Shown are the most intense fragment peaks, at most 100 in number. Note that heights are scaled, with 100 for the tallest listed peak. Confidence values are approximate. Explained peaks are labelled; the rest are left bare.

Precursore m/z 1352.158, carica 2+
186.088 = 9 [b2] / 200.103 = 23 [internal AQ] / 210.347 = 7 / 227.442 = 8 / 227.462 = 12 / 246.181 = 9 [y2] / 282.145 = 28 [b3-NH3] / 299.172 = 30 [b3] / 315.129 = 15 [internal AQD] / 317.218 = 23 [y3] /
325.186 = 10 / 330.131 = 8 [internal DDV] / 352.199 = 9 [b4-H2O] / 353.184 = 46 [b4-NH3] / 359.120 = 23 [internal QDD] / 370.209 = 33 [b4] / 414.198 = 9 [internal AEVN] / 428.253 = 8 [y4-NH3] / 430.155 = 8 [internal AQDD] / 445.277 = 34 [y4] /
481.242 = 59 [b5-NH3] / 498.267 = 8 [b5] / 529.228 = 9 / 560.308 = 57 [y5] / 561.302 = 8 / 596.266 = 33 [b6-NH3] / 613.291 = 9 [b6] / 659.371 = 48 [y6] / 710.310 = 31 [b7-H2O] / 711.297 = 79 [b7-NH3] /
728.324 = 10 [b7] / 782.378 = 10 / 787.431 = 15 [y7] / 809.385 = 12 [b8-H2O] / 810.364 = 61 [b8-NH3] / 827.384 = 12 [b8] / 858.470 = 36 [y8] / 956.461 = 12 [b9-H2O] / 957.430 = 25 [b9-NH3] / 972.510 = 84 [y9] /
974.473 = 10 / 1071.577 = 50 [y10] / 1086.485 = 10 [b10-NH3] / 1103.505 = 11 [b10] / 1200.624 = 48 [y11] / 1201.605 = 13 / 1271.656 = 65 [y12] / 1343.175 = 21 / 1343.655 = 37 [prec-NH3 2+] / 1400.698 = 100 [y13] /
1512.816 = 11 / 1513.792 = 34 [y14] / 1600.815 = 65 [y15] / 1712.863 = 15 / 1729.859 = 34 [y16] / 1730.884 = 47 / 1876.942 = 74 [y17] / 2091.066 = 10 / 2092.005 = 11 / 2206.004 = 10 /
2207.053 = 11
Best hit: QGLAQDDVFESIEAEVNAQVDQAVK
Confidence: confident, 99%
Share of listed intensity explained: 87%; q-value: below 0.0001; Source protein: Pyruvate dehydrogenase E1 component subunit alpha (pdhA, Q1D8Y8); Residues: 294-318; Taxon: Myxococcus xanthus; Observed mass: 2702.301 Da

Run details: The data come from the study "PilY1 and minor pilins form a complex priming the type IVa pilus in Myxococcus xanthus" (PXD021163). The specimen is from Myxococcus xanthus DK 1622. Sample details: strain: DK1622 derivative. The proteins had been digested by trypsin. What were the spectra measured on? Q Exactive.